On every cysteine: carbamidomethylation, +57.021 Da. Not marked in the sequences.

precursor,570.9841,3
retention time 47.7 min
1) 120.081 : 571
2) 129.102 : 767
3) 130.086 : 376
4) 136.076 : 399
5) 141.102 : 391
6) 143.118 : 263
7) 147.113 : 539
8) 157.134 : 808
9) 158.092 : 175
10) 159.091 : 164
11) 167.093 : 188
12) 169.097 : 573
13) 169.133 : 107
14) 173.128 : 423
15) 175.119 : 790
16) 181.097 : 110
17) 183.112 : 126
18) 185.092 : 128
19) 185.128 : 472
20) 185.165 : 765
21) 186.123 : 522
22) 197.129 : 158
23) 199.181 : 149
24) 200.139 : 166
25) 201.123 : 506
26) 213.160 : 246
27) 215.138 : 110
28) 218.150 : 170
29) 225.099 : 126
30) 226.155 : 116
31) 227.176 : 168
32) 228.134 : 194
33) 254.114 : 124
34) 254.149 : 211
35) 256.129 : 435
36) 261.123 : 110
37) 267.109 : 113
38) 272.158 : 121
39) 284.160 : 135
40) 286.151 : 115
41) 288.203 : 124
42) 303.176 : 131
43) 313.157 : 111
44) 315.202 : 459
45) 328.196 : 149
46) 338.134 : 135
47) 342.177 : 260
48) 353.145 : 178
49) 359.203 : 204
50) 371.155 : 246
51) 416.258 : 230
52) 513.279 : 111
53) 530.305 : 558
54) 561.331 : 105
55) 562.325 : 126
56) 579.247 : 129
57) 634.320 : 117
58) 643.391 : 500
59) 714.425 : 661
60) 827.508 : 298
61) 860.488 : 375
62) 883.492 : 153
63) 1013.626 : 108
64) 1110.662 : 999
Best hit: LASLLESHPYLATPAK (good, 90%)
PTMs: none
Molecular formula: C79H127N19O23
Precursor error: -2.8 ppm
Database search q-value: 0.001
Protein match: Bacteriophage adsorption protein A (nfrA, P31600)
Organism: Escherichia coli
Observed mass: 1709.930 Da
Stretches of unproven order: L1-A2, L4-H8, P9-T13
Fragment assignments: 147.113 y1 +K; 218.150 y2 +A; 315.202 y3 +P; 860.488 y8; 185.128 b2 +LA; 272.158 b3 +S; 129.102 y1-H2O; 130.086 y1-NH3; 200.139 y2-H2O; 201.123 y2-NH3; 254.149 b3-H2O; 157.134 a2; 136.076 imm(Y)

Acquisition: Sampled organism(s): Escherichia coli. The proteins were cleaved with trypsin. How were the spectra acquired? On Q Exactive, using HCD.